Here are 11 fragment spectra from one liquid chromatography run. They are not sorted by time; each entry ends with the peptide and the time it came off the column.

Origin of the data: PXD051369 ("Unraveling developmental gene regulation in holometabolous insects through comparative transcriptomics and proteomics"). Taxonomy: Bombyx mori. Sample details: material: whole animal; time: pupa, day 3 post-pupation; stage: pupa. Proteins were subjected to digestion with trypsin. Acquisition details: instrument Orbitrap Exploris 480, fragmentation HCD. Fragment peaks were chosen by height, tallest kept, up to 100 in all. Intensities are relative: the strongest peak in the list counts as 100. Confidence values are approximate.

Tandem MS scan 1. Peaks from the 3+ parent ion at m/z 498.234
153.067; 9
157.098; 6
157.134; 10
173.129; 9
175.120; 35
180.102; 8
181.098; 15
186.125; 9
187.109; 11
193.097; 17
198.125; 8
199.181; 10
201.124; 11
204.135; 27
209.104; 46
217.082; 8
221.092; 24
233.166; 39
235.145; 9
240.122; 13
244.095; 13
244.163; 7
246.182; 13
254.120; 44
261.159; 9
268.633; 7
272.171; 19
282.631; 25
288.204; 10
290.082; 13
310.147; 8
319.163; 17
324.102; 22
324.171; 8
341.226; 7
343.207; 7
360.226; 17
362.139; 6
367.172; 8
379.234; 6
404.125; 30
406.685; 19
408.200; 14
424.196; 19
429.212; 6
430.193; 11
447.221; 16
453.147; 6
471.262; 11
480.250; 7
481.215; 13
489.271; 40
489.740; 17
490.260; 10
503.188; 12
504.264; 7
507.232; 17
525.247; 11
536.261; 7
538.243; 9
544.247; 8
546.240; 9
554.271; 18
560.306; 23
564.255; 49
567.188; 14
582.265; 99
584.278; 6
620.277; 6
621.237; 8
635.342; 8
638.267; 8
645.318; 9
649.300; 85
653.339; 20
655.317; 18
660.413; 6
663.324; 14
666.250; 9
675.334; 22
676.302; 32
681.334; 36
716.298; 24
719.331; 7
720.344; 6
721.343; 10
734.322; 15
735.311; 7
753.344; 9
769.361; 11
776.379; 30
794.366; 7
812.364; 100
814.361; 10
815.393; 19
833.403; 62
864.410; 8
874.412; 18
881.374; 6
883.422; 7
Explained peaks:
y2 +VK	246.182
y3 +N	360.226
y4 +E	489.271
y5 +C(cam)	649.300
y6 +Y	812.364
y6^2	406.685
b2 +HA	209.104
b4 +TG	367.172
b5 +G	424.196
b6 +T	525.247
b7 +G	582.265
b8 +V	681.334
y4-18	471.262
b6-18	507.232
b6-18^2	254.120
b7-18	564.255
b7-18^2	282.631
b8-18	663.324
a7	554.271
a8	653.339
internal C(cam)EN	404.125
internal YC(cam)E	453.147
internal YC(cam)EN	567.188
Likeliest peptide: HATGGTGVYC(cam)ENVK 99%
Eluted at 31.3 min

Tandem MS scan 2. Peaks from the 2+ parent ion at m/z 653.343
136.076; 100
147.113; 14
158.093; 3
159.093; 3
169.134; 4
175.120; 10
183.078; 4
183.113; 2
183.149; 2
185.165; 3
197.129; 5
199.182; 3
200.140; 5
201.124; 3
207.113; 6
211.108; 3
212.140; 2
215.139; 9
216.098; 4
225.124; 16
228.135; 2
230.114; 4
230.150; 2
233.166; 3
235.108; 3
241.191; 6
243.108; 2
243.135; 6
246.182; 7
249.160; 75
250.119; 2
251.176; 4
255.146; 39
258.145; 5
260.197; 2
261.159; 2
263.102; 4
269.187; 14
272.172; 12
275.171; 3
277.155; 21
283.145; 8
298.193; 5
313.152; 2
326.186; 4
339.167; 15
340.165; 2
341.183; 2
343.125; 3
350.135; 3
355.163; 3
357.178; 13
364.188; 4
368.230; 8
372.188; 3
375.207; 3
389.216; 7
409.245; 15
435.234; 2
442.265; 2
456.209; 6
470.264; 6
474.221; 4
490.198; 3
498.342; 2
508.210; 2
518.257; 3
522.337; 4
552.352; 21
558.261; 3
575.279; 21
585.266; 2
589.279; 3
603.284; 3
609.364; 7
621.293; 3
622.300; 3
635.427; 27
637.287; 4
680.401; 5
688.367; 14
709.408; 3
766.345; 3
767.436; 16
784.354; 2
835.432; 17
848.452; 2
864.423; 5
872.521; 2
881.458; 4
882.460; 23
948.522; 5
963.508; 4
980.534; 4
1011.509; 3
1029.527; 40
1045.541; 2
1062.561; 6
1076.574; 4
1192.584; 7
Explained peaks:
y1 +K	147.113
y2 +V	246.182
y3 +Y	409.245
y5 +SL	609.364
y6 +A	680.401
y7 +S	767.436
y8 +D	882.460
y9 +F	1029.527
y10 +Y	1192.584
b2 +LY	277.155
b7	784.354
y9-18	1011.509
b7-18	766.345
a2	249.160
internal SL-18	183.113
internal SL	201.124
internal FD-28	235.108
internal FD	263.102
internal FDS	350.135
internal SLY	364.188
immonium Y	136.076
Likeliest peptide: LYFDSASLYVK 99%
Eluted at 91.3 min

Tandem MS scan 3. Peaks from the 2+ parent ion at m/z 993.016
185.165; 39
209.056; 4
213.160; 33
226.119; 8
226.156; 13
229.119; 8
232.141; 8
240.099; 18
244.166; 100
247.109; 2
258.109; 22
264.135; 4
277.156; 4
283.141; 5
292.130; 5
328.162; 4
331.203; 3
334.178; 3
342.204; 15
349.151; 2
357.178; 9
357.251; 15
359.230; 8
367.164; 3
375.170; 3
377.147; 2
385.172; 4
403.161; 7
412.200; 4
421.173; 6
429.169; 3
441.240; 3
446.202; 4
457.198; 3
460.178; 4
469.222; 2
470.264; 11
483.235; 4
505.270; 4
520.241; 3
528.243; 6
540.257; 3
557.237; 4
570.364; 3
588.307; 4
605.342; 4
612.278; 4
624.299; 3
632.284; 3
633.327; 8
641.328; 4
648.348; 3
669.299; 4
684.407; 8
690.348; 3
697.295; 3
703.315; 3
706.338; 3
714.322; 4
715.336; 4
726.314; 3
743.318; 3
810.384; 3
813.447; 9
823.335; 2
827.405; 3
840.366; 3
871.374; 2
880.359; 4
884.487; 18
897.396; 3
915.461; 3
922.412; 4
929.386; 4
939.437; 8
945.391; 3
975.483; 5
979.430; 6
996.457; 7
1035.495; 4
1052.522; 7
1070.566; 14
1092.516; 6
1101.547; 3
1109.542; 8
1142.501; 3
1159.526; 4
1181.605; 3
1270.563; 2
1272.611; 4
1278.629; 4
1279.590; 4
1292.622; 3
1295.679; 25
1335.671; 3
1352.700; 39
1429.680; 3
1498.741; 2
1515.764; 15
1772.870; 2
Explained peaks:
y2 +PK	244.166
y3 +I	357.251
y5 +NV	570.364
y6 +N	684.407
y7 +E	813.447
y8 +A	884.487
y9 +W	1070.566
y11 +PQ	1295.679
y11^2	648.348
y12 +G	1352.700
y13 +Y	1515.764
y15 +EQ	1772.870
b2 +LV	213.160
b3 +E	342.204
b4 +Q	470.264
b5 +Y	633.327
b6 +G	690.348
b8 +PQ	915.461
b9 +W	1101.547
y2-18	226.156
y10-17	1181.605
y12-17	1335.671
y13-17	1498.741
a2	185.165
internal PQ	226.119
internal VE	229.119
internal EQ-18	240.099
internal EQ	258.109
internal QY-28	264.135
internal GPQ	283.141
internal QY	292.130
internal NNV	328.162
internal QYG	349.151
internal VEQ	357.178
internal EQY-18	403.161
internal PQW	412.200
internal EQY	421.173
internal QYGP	446.202
internal GPQW	469.222
internal PQWA	483.235
internal VEQY	520.241
internal PQWAE	612.278
Likeliest peptide: LVEQYGPQWAENNVIPK 99%
Eluted at 89.6 min

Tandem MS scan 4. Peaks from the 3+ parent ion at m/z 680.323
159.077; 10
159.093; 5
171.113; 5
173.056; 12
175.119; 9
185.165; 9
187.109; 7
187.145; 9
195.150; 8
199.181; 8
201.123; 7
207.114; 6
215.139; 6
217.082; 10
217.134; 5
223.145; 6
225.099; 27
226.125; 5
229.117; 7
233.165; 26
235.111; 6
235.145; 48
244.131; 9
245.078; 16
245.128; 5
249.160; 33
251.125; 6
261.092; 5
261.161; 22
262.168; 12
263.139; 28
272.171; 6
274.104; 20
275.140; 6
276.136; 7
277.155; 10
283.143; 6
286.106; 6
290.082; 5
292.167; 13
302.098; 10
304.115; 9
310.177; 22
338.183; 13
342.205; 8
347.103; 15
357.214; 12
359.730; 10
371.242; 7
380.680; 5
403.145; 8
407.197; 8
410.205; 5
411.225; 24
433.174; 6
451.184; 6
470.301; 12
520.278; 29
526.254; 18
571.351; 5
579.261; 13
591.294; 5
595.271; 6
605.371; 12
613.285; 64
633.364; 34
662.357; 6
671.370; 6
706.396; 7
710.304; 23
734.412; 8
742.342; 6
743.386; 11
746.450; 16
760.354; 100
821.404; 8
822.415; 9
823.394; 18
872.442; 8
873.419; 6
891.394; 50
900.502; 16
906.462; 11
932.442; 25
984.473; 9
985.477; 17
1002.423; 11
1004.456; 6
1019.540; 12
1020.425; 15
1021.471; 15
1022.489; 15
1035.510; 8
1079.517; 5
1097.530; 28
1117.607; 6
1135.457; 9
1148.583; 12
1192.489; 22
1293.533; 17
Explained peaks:
y2 +YK	310.177
y3 +T	411.225
y4 +D	526.254
y5 +S	613.285
y6 +F	760.354
y6^2	380.680
y7 +M	891.394
y9 +DE	1135.457
y10 +G	1192.489
y11 +T	1293.533
b2 +IY	277.155
b4 +KD	520.278
b5 +I	633.364
b6 +I	746.450
b9 +TGD	1019.540
b10 +E	1148.583
y2-18	292.167
y5-18	595.271
y6-18	742.342
y8-18	1002.423
a2	249.160
a5	605.371
internal TGD	274.104
internal SDT-18	286.106
internal GDE	302.098
internal SDT	304.115
internal DII	342.205
internal KDI	357.214
internal TGDE	403.145
internal FSDT	451.184
internal KDII	470.301
Likeliest peptide: IYKDIITGDEMFSDTYK 90%
Eluted at 85.5 min

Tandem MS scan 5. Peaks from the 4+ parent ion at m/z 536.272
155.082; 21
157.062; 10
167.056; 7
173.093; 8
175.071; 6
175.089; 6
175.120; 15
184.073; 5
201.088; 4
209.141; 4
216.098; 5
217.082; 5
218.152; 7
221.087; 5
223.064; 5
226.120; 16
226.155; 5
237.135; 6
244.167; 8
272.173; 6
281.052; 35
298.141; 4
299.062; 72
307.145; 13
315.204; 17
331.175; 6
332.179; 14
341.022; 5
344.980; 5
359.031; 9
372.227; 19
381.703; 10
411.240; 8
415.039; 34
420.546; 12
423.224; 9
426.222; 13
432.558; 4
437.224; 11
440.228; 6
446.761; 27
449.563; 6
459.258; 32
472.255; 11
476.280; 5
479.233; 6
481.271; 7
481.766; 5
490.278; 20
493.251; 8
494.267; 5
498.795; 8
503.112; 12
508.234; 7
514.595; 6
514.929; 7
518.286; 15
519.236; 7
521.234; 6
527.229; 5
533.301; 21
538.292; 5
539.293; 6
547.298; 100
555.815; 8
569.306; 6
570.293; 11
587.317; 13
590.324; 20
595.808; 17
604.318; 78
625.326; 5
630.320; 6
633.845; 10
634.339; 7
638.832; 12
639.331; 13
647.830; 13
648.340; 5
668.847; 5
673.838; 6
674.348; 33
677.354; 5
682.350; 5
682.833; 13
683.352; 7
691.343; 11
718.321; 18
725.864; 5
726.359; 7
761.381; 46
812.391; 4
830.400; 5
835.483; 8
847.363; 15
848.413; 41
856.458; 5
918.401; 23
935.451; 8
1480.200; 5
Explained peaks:
y2 +AK	218.152
y3 +P	315.204
y4 +G	372.227
y5 +S	459.258
y6 +Q	587.317
y7 +S	674.348
y8 +S	761.381
y9 +S	848.413
y10 +S	935.451
y19^3	630.320
b7^2	411.240
b8^2 +A	446.761
b9^2 +S	490.278
b10^2 +N	547.298
b11^2 +N	604.318
b12^2 +S	647.830
b13^2 +S	691.343
y6-18	569.306
y6-17	570.293
y9-18	830.400
y10-17	918.401
b2-17	237.135
b9-18^2	481.271
b9-17^2	481.766
b10-18^2	538.292
b11-17^2	595.808
b12-18^2	638.832
b12-17^2	639.331
b13-18^2	682.350
b13-17^2	682.833
b14-18^2	725.864
b14-17^2	726.359
internal GP	155.082
internal SS-18	157.062
internal SS	175.071
internal SQ	216.098
internal GPA	226.120
Likeliest peptide: RPNRPSIASNNSSSSQSGPAK 99%
Eluted at 23.2 min

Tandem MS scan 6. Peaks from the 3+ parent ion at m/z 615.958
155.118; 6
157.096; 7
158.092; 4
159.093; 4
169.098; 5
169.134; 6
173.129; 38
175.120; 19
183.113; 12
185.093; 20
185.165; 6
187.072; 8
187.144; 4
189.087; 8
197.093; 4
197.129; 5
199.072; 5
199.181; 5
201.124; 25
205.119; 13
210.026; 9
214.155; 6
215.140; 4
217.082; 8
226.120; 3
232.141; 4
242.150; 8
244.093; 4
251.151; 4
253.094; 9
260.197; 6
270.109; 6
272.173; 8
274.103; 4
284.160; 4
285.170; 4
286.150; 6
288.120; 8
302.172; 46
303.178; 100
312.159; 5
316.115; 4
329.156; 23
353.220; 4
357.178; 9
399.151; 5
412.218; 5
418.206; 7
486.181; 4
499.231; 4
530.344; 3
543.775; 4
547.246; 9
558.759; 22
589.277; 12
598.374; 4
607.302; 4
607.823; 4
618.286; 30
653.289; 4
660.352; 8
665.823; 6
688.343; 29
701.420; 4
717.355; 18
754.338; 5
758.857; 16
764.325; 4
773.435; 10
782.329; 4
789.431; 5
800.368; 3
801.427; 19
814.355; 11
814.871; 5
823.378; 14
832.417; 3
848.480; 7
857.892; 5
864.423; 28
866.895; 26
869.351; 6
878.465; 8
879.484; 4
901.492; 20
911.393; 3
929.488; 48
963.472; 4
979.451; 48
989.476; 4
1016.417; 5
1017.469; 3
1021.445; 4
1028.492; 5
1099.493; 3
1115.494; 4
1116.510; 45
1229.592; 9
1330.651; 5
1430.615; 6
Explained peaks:
y1 +R	175.120
y2 +Q	303.178
y3 +D	418.206
y4 +E	547.246
y5 +A	618.286
y6 +V	717.355
y7 +F	864.423
y8 +D	979.451
y9 +H	1116.510
y9^2	558.759
y10 +L	1229.592
y11 +T	1330.651
y11^2	665.823
y13^2 +GE	758.857
y14^2 +E	823.378
y15^2 +S	866.895
b2 +LS	201.124
y1-17	158.092
y2-18	285.170
y2-17	286.150
y9-17	1099.493
y14-17^2	814.871
y15-18^2	857.892
b2-18	183.113
b3-18	312.159
a2	173.129
a3	302.172
internal EG	187.072
internal TL-28	187.144
internal SE-28	189.087
internal TL-18	197.129
internal SE-18	199.072
internal TL	215.140
internal SE	217.082
internal DQ	244.093
internal LH	251.151
internal HD	253.094
internal GET-18	270.109
internal SEG	274.103
internal GET	288.120
internal EGE	316.115
internal HDFV	499.231
Likeliest peptide: LSEGETLHDFVAEDQR 99%
Eluted at 69.5 min

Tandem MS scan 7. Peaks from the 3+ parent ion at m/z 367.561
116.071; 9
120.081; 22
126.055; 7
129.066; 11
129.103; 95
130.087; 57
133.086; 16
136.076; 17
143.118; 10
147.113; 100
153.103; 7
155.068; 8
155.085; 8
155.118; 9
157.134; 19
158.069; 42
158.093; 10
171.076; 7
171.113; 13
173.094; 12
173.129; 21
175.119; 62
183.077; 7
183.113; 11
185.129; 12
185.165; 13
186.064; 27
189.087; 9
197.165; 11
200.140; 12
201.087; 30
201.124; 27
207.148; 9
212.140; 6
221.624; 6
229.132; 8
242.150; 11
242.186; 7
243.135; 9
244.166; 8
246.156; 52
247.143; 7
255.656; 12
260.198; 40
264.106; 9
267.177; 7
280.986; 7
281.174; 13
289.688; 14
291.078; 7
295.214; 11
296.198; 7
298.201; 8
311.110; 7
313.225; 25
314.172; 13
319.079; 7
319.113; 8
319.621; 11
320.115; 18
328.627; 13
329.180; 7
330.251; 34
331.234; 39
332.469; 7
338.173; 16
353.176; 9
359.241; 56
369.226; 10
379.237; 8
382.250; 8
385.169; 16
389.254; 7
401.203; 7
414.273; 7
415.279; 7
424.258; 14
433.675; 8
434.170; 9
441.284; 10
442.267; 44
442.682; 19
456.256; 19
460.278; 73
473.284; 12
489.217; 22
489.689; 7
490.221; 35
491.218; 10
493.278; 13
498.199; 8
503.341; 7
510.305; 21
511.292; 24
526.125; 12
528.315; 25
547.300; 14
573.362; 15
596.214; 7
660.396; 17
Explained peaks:
y1 +K	147.113
y2 +L	260.198
y3 +A	331.234
y4 +E	460.278
y5 +L	573.362
y6 +S	660.396
b2 +KA	200.140
b3 +L	313.225
b4 +Q	441.284
b5 +S	528.315
y1-18	129.103
y1-17	130.087
y2-18	242.186
y4-18	442.267
b2-17	183.113
b3-18	295.214
b3-17	296.198
b4-17	424.258
b4-18^2	212.140
b5-18	510.305
b5-17	511.292
b5-18^2	255.656
internal LEA	314.172
internal SLEA	401.203
Likeliest peptide: KALQSLEALK 99%
Eluted at 50.5 min

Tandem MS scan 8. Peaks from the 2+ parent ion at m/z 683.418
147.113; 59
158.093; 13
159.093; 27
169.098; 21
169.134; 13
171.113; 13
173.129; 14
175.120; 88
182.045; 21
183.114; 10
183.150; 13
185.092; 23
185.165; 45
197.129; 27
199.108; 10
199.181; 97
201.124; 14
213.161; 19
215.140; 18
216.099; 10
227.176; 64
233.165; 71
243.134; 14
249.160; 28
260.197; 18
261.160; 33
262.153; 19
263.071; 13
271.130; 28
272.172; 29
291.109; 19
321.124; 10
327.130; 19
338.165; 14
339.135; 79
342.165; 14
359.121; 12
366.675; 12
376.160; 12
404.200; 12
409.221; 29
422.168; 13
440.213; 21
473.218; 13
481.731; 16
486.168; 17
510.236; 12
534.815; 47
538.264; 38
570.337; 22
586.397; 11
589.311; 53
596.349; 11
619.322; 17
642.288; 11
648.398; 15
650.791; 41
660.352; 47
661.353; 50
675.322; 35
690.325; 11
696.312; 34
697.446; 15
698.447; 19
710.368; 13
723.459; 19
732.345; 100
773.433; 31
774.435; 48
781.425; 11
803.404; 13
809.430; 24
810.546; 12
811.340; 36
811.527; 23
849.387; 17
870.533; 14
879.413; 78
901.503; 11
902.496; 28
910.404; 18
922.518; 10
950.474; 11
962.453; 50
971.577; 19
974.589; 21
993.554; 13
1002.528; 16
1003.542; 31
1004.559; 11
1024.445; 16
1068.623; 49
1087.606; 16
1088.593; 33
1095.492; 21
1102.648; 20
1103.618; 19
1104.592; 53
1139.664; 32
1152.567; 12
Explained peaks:
y1 +K	147.113
y2 +L	260.197
y5 +LNV	586.397
y6 +H	723.459
y7 +F	870.533
y8 +T	971.577
y9 +P	1068.623
y9^2	534.815
y10 +A	1139.664
y10^2	570.337
b2 +LI	227.176
a2	199.181
Likeliest peptide: LIAPTFHLNVLK 99%
Eluted at 93.7 min

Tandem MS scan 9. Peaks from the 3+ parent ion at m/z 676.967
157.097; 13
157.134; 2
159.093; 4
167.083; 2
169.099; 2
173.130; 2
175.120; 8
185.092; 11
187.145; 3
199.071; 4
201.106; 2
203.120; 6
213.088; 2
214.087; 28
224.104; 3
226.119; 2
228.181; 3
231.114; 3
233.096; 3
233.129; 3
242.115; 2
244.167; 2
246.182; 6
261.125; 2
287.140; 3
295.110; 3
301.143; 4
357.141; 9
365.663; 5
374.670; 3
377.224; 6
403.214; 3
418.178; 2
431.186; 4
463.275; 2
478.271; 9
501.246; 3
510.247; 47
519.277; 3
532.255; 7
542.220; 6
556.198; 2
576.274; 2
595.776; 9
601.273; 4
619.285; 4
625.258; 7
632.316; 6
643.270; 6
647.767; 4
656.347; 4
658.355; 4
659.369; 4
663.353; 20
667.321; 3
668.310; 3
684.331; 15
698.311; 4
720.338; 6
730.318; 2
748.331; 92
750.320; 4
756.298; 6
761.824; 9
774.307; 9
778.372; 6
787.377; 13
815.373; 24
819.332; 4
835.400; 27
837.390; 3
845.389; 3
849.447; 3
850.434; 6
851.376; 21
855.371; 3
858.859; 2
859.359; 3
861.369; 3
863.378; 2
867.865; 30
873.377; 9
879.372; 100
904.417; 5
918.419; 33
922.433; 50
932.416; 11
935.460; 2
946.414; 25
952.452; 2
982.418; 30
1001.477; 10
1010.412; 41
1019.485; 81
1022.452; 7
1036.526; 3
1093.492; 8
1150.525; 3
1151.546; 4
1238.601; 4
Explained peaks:
y2 +VK	246.182
y3 +M	377.224
y4 +T	478.271
y6 +GQ	663.353
y7 +D	778.372
y8 +G	835.400
y9 +S	922.433
y10 +P	1019.485
y10^2	510.247
y11 +M	1150.525
b3 +RVM(ox)	403.214
b4 +E	532.255
b5 +S	619.285
b6 +E	748.331
b6^2	374.670
b7 +M	879.372
b8 +M	1010.412
y9-18	904.417
y10-18	1001.477
y10-18^2	501.246
b5-18	601.273
b5-18^2	301.143
b6-64	684.331
b6-18	730.318
b6-18^2	365.663
b7-64	815.373
b7-18	861.369
b7-18^2	431.186
b8-64	946.414
a2	228.181
a6	720.338
a7	851.376
a8	982.418
internal PS-28	157.097
internal PS-18	167.083
internal PS	185.092
internal PSG-18	224.104
internal TM	233.096
internal PSG	242.115
internal PSGD	357.141
internal GQTM	418.178
internal PSGDGQ	542.220
Likeliest peptide: RVM(ox)ESEMMPSGDGQTMVK 99%
Eluted at 51.7 min

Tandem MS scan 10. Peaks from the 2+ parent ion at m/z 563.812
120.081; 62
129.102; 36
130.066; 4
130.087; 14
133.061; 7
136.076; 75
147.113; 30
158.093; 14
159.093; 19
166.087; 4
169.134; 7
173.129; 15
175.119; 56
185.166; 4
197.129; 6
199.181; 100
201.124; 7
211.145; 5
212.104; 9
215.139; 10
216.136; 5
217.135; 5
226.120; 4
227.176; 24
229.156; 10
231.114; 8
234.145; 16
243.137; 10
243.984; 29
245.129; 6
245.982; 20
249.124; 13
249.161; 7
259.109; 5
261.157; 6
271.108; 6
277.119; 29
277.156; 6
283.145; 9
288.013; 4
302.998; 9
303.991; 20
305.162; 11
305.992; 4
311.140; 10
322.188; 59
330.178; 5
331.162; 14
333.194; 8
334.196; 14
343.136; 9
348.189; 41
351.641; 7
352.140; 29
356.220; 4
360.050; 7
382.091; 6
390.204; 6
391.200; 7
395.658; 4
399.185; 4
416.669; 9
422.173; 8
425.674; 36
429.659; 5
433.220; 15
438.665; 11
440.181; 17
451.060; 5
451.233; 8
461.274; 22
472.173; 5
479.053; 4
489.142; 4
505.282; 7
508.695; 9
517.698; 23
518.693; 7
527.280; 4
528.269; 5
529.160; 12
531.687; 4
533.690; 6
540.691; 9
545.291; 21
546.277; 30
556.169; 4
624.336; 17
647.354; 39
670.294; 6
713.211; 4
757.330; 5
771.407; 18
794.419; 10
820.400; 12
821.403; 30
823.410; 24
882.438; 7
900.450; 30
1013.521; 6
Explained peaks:
y1 +K	147.113
y2 +S	234.145
y3 +N	348.189
y4 +I	461.274
y5 +Y	624.336
y6 +F	771.407
y7 +E	900.450
b2 +II	227.176
b3 +E	356.220
y1-18	129.102
y1-17	130.087
y2-18	216.136
y3-18	330.178
y3-17	331.162
y7-18	882.438
a2	199.181
internal IEF	390.204
internal YIN	391.200
internal EFY-18	422.173
internal EFY	440.181
immonium F	120.081
immonium Y	136.076
Likeliest peptide: IIEFYINSK 99%
Eluted at 81.6 min

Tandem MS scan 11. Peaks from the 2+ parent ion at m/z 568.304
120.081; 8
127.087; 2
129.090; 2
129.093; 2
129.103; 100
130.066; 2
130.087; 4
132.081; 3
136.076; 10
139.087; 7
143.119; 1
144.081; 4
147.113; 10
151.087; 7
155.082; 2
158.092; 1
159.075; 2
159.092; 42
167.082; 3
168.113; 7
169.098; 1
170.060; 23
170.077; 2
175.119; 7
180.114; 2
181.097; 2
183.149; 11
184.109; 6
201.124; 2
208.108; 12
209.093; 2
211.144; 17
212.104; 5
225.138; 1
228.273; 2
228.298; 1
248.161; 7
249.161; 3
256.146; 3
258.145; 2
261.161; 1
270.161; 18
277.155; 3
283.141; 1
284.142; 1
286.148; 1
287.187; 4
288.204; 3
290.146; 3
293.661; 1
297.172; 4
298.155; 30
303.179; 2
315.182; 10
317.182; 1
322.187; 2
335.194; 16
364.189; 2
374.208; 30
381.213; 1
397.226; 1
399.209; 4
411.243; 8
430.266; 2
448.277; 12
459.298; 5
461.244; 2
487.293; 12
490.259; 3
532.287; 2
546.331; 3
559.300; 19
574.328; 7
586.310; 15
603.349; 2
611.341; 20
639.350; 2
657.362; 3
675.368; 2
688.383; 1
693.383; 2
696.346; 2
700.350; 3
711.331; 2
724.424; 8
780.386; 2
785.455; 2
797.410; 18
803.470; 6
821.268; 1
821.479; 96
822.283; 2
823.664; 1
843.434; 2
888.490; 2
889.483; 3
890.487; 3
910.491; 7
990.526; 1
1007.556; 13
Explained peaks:
y1 +R	175.119
y2 +Q	303.179
y4 +PW	586.310
y4^2	293.661
y5 +N	700.350
y6 +P	797.410
y6^2	399.209
y7 +L	910.491
y8 +P	1007.556
y1-17	158.092
y2-17	286.148
y6-17	780.386
y8-17	990.526
b2-18	208.108
b2-17	209.093
b5-18	532.287
prec-18^2	559.300
immonium W	159.092
Likeliest peptide: QPLPNPWQR 99%
Eluted at 70.5 min